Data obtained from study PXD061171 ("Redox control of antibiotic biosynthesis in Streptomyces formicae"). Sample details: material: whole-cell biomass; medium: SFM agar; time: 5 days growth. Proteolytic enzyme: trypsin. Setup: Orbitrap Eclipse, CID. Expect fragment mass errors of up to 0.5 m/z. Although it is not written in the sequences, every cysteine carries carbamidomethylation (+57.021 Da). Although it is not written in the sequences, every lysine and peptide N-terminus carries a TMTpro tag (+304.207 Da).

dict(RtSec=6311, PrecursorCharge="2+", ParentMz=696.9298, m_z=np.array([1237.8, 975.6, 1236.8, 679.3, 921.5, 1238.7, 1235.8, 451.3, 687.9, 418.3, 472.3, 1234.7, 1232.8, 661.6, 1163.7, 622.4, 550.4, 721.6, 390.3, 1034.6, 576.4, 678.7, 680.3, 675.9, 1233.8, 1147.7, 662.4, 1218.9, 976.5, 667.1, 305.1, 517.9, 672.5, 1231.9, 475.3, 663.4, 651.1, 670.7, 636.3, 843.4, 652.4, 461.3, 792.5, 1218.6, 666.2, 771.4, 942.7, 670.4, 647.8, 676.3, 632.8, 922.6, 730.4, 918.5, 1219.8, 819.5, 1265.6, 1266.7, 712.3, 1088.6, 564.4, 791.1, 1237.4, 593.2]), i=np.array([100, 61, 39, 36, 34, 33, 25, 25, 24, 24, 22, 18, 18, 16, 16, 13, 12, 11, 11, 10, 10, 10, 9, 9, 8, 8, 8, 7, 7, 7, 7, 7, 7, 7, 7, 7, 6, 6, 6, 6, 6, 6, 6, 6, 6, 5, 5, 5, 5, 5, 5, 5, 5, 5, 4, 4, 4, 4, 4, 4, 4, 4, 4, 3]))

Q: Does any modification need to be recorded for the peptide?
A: No, none to report.

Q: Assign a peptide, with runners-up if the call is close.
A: IGFVAELLAR
Conf.: 0.99

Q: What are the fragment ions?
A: 390.3 a1, 418.3 b1, 472.3 y4, 475.3 b2, 622.4 b3, 672.5 y6, 687.9 parent-H2O++, 721.6 b4, 792.5 b5, 918.5 y8, 921.5 b6, 922.6 b6 iso1, 975.6 y9, 976.5 y9 iso1, 1034.6 b7, 1147.7 b8, 1218.9 b9, 1219.8 b9 iso1

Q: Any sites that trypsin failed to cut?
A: None were missed.

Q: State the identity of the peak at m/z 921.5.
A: m/z 921.5 is assigned as b6, that is, the first 6 residues (IGFVAE), charge 1+.

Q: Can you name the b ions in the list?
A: b1, b2, b3, b4, b5, b6, b7, b8 and b9.

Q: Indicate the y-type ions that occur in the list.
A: y4, y6, y8 and y9.